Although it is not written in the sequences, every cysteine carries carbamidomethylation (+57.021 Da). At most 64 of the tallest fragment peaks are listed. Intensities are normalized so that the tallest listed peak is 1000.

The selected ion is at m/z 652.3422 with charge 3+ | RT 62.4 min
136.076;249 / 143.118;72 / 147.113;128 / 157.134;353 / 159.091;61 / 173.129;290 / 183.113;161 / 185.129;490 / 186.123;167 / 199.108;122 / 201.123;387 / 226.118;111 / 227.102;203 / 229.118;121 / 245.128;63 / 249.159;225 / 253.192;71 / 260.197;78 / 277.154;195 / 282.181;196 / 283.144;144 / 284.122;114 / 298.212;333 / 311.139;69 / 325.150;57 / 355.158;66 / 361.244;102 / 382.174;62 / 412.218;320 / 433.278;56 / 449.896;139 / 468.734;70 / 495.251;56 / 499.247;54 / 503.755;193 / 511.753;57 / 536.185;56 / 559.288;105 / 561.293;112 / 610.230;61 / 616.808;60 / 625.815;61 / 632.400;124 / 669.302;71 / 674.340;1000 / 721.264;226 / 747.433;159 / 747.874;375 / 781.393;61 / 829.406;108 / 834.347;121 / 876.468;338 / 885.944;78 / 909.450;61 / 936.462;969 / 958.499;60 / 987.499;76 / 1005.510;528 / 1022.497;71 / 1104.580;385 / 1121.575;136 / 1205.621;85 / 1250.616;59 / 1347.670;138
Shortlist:
1) ALLYFPEGKPGLFEMSR - 99%
Error: +1.3 ppm; Explained intensity: 56%; Bonds covered: 8 of 16; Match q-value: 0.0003; Protein: Heat shock protein 75 kDa, mitochondrial (PSYICH_LOCUS14607, A0A9P0D3U9); Protein positions: 331-347; Organism: Psylliodes chrysocephalus; Neutral mass: 1954.005 Da
Fragment matches: 136.076: immonium Y, 157.134: a2, 185.129: b2, 186.123: internal-GK, 199.108: internal-PE-CO, 227.102: internal-PE, 245.128: internal-FP, 249.159: internal-LY-CO, 277.154: internal-LY, 283.144: internal-YF-CO, 284.122: internal-PEG, 298.212: b3, 311.139: internal-YF, 412.218: internal-PEGK, 468.734: y8++, 561.293: y10++, 616.808: y11-H2O++, 625.815: y11++, 669.302: y5, 674.340: y12++, 747.874: y13++, 829.406: y14++, 885.944: y15++, 936.462: y8, 1121.575: y10, 1250.616: y11, 1347.670: y12
Probable co-eluting peptide: VTVEEDGTITIK, charge 2, m/z 652.85; its peaks: 147.113: y1, 201.123: b2, 260.197: y2, 361.244: y3, 632.400: y6, 876.468: y8, 1005.510: y9, 1104.580: y10, 1205.621: y11

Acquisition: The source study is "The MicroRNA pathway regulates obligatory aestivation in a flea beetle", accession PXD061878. The analysed material came from Psylliodes chrysocephalus. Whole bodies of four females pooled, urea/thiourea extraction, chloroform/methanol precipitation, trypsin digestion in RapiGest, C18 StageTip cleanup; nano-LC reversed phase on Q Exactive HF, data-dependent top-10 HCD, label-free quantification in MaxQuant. Experimental condition: material: whole body, adult females (pool of 4). For digestion, trypsin was used. MS2 fragmentation method: HCD.